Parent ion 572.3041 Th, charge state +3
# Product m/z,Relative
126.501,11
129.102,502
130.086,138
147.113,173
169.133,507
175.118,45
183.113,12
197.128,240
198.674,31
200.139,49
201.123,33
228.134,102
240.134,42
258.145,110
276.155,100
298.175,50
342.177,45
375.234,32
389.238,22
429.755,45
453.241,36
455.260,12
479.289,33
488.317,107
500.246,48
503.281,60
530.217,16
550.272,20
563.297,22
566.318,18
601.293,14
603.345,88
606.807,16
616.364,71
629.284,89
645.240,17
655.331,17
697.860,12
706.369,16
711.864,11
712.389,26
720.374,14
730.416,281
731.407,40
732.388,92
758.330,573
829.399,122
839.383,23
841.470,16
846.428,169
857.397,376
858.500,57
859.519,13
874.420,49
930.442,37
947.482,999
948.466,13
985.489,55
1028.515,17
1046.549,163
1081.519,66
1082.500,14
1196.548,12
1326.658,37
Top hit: IDRDEEVKNLNIEK 0.99
Modifications: none
Molecular formula: C72H123N21O27
Calculated mass: 1713.8897 Da
Precursor mass error: +0.4 ppm
Cleavages seen: 10 of 13
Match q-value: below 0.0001
Neutral mass: 1713.890 Da
Explained peaks: 758.33: b6+ | 129.10: y1-H2O+ | 857.40: b7+ | 730.42: y6+ | 147.11: y1+ | 130.09: y1-NH3+ | 829.40: a7+ | 258.15: y2-H2O+ | 228.13: NL internal | 276.16: y2+ | 629.28: b5+ | 616.36: y5+ | 1081.52: b9-H2O+ | 503.28: y4+ | 858.50: y7+ | 985.49: b8+ | 200.14: NL-CO internal | 500.25: b4+ | 342.18: NLN internal | 429.76: y7++ | 1326.66: b11+ | 479.29: y8++ | 201.12: a2+ | 712.39: y6-H2O+ | 839.38: b7-H2O+ | 389.24: y3+ | 550.27: b9++ | 841.47: y7-NH3+ | 606.81: b10++ | 530.22: RDEE internal | 720.37: b12++ | 601.29: a5+ | 1082.50: b9-NH3+ | 455.26: NLNI internal | 711.86: b12-NH3++
Apparently also in the isolation window: PVTNEDIVTR/2 at m/z 572.30, with 175.12: y1+ | 197.13: b2+ | 298.18: b3+ | 375.23: y3+ | 488.32: y4+ | 603.35: y5+ | 732.39: y6+ | 846.43: y7+ | 947.48: y8+ | 1046.55: y9+

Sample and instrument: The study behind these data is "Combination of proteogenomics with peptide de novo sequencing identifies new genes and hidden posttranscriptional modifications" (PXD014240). Source species: Sordaria macrospora. Cleavage enzyme: trypsin.